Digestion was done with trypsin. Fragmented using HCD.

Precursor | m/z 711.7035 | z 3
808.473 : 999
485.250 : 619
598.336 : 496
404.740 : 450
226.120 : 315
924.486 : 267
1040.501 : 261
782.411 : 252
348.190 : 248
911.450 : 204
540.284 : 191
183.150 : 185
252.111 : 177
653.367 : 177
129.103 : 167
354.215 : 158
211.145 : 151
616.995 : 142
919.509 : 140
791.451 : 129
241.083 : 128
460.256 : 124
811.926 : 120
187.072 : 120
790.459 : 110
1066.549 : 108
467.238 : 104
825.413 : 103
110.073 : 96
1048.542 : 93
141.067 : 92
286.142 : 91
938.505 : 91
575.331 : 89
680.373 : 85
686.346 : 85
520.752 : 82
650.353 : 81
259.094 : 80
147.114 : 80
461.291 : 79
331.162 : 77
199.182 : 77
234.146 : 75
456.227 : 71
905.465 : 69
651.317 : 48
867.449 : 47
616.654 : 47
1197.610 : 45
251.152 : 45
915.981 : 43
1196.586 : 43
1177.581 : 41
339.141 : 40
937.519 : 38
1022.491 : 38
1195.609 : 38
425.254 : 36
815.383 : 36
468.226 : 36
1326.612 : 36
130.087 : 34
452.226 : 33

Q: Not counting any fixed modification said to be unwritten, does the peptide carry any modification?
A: No.

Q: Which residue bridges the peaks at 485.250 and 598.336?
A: The observed gap, 113.086, agrees with the residue mass of leucine or isoleucine (L/I), 113.084.

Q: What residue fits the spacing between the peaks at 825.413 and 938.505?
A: The distance between the peaks is 113.092, which fits the residue mass of leucine or isoleucine (L/I), 113.084.

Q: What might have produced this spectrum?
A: ADVPQKADLEEEPLLHNSK, 0.99

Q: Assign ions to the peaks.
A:
110.073  immonium H
129.103  y1-H2O
130.087  y1-NH3
147.114  y1
183.150  int(PL-CO)
187.072  b2
211.145  int(PL)
226.120  int(PQ)
234.146  y2
241.083  int(EE-H2O)
251.152  int(LH)
252.111  int(HN)
259.094  int(EE)
286.142  b3
331.162  y3-NH3
339.141  int(HNS)
348.190  y3
354.215  int(PQK)
404.740  y7++
425.254  int(PQKA)
452.226  int(LHNS)
460.256  y8-H2O++
461.291  int(PLLH)
467.238  y4-H2O
468.226  y4-NH3
485.250  y4
540.284  int(PQKAD)
575.331  int(PLLHN)
598.336  y5
616.654  y16+++
653.367  int(PQKADL)
790.459  y7-H2O
791.451  y7-NH3
808.473  y7
811.926  y14++
825.413  b8
867.449  y15-NH3++
919.509  y8-H2O
924.486  y16++
937.519  y8
938.505  b9
1048.542  y9-H2O
1066.549  y9
1177.581  y10-H2O
1195.609  y10
1196.586  b11